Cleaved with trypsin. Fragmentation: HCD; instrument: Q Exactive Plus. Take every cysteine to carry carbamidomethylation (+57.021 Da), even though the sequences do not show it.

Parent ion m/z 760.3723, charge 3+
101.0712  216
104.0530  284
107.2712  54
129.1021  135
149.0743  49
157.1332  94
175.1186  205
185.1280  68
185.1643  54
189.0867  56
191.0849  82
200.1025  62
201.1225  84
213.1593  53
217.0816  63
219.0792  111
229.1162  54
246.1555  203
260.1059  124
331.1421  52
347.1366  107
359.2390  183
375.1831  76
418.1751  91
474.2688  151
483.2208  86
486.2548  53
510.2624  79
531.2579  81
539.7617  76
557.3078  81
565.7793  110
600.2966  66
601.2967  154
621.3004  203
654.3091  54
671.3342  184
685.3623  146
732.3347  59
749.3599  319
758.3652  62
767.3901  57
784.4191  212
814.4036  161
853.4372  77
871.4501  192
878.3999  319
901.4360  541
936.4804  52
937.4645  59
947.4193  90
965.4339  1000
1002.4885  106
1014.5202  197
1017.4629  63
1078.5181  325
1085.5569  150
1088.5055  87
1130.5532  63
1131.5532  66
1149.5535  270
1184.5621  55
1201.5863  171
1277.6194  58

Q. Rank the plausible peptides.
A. IDKENALSMQALSEQM(ox)DLAR
Conf.: confident

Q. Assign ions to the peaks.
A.
- 101.0712: immonium Q
- 104.0530: immonium M
- 157.1332: AL-CO internal
- 175.1186: y1
- 185.1280: AL internal
- 189.0867: SE-CO internal
- 191.0849: SM-CO internal
- 200.1025: QA internal
- 201.1225: a2
- 217.0816: SE internal
- 219.0792: SM internal
- 229.1162: b2
- 246.1555: y2
- 260.1059: MQ internal
- 331.1421: MQA internal
- 347.1366: SMQ internal
- 359.2390: y3
- 375.1831: y6++
- 418.1751: SMQA internal
- 474.2688: y4
- 483.2208: y8++
- 486.2548: b4
- 539.7617: y9++
- 565.7793: b10++
- 600.2966: b5
- 601.2967: b11++
- 621.3004: y5
- 654.3091: b6-NH3
- 671.3342: b6
- 685.3623: y6-CH4SO
- 732.3347: y6-NH3
- 749.3599: y6
- 767.3901: b7-NH3
- 784.4191: b7
- 814.4036: y7-CH4SO
- 853.4372: b8-H2O
- 871.4501: b8
- 878.3999: y7
- 901.4360: y8-CH4SO
- 947.4193: y8-H2O
- 965.4339: y8
- 1002.4885: b9
- 1014.5202: y9-CH4SO
- 1078.5181: y9
- 1085.5569: y10-CH4SO
- 1130.5532: b10
- 1131.5532: y10-H2O
- 1149.5535: y10
- 1184.5621: b11-NH3
- 1201.5863: b11
- 1277.6194: y11

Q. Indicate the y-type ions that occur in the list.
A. y1, y2, y3, y4, y5, y6, y7, y8, y9, y10 and y11.

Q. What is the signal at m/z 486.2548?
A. m/z 486.2548 is assigned as b4, that is, the first 4 residues (IDKE), charge 1+.

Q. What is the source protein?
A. Uncharacterized protein (AXG93_3384s1090, A0A176WH58), residues 178 to 197.